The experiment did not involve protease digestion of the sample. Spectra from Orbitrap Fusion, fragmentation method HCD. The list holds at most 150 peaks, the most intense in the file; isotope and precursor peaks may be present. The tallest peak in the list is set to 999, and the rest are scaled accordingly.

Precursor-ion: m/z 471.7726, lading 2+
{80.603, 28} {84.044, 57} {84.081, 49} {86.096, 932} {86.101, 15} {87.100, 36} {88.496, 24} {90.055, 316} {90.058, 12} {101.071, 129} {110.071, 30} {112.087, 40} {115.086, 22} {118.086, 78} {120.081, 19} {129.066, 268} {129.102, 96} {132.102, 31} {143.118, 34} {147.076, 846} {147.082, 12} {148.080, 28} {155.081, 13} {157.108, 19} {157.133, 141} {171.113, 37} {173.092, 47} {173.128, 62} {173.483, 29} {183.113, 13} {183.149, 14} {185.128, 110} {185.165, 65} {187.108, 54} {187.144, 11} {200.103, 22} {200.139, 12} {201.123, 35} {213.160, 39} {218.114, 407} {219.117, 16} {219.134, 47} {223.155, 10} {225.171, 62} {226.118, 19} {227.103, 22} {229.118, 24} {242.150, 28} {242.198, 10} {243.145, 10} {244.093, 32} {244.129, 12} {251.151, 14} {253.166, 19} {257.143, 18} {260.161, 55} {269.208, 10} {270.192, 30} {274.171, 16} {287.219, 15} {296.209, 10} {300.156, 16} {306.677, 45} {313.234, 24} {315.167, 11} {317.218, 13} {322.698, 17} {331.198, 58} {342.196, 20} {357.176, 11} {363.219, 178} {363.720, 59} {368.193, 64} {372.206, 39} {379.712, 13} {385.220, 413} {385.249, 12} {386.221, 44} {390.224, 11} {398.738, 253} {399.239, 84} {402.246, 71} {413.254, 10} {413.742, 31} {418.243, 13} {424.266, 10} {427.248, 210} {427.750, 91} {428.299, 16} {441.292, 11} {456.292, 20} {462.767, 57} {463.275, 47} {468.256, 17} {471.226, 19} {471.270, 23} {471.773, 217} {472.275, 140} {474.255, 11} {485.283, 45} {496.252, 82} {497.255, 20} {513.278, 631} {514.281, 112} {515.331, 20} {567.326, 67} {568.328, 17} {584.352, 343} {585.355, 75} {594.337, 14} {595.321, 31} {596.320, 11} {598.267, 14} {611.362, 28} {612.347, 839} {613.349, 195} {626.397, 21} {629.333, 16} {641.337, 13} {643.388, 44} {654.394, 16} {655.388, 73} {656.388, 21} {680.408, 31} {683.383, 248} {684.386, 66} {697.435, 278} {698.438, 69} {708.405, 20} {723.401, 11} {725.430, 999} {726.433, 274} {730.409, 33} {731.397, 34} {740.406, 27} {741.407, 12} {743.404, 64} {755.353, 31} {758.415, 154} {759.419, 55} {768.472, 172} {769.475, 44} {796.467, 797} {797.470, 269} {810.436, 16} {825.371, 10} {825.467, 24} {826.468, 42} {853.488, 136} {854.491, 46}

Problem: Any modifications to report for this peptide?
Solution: No modifications to list.

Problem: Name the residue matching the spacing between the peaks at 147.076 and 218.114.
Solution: With a residue mass of 71.037, alanine (A) matches the gap of 71.038.

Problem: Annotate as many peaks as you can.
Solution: y1 (90.055); y2 (147.076); y3 (218.114); y4 (331.198); b2 (270.192); b3 (385.220); b4 (513.278); b4²⁺ (257.143); b5 (612.347); b5²⁺ (306.677); b6 (725.430); b6²⁺ (363.219); b7 (796.467); b7²⁺ (398.738); b8 (853.488); b8²⁺ (427.248); y2-H2O (129.066); y3-H2O (200.103); b2-NH3 (253.166); b3-NH3 (368.193); b4-NH3 (496.252); b5-H2O (594.337); b5-NH3 (595.321); b6-NH3 (708.405); b7-NH3²⁺ (390.224); b8-H2O²⁺ (418.243); a2 (242.198); a4 (485.283); a5 (584.352); a6 (697.435); a7 (768.472); precursor-H2O²⁺ (462.767); precursor²⁺ (471.773); int. IA-CO (157.133); int. IA (185.128); int. VI-CO (185.165); int. LD-CO (201.123); int. VI (213.160); int. LD (229.118); int. IAG (242.150); int. DQ (244.093); int. LDQ (357.176); Q-NH3 immonium (84.044); L/I immonium (86.096); Q immonium (101.071); R-NH3 immonium (112.087); L/I immonium+i (87.100); y2+i (148.080); y3+i (219.117); b6²⁺+i (363.720); b3+i (386.221); b7²⁺+i (399.239); b8²⁺+i (427.750); precursor²⁺+i (472.275); b4-NH3+i (497.255); b4+i (514.281); a5+i (585.355); b5-NH3+i (596.320); b5+i (613.349); a6+i (698.438); b6+i (726.433); a7+i (769.475); b7+i (797.470); b8+i (854.491)

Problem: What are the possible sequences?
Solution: RLDQVIAGA (0.99)